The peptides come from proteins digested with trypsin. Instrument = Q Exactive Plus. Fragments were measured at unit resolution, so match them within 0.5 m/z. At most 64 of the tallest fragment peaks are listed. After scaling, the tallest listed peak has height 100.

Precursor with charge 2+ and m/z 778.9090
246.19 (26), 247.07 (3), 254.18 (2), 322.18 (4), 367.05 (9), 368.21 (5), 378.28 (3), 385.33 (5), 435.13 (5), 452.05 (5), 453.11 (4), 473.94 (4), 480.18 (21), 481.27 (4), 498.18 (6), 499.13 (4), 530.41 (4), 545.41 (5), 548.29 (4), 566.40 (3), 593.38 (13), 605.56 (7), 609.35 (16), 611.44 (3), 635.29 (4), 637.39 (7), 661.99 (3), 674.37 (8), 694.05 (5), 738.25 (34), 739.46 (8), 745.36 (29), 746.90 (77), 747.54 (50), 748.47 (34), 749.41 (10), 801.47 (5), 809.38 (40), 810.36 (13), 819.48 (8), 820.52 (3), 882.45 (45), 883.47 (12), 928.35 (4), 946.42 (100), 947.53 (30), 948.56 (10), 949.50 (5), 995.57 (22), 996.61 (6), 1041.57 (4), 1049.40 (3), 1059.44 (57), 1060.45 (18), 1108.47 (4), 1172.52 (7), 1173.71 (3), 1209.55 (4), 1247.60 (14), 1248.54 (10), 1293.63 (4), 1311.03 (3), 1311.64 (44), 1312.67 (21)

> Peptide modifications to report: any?
Affirmative: oxidation on M11.

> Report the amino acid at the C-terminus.
Arginine (R).

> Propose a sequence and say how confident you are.
LGLTIIHAETM(+15.99)DAR (confidence 0.99)

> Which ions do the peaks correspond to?
| m/z | ion |
|---|---|
| 246.19 | y2 |
| 385.33 | b4 |
| 473.94 | y8^2 |
| 480.18 | b5-18 |
| 530.41 | y9^2 |
| 593.38 | b6-18 |
| 609.35 | y5 |
| 611.44 | b6 |
| 637.39 | y11^2 |
| 694.05 | y12^2 |
| 738.25 | y6 |
| 801.47 | b8-18 |
| 809.38 | y7 |
| 810.36 | y7 13C |
| 819.48 | b8 |
| 820.52 | b8 13C |
| 928.35 | y8-18 |
| 946.42 | y8 |
| 947.53 | y8 13C |
| 948.56 | b9 |
| 949.50 | b9 13C |
| 1041.57 | y9-18 |
| 1059.44 | y9 |
| 1060.45 | y9 13C |
| 1172.52 | y10 |
| 1173.71 | y10 13C |
| 1293.63 | b12-18 |
| 1311.64 | b12 |
| 1312.67 | b12 13C |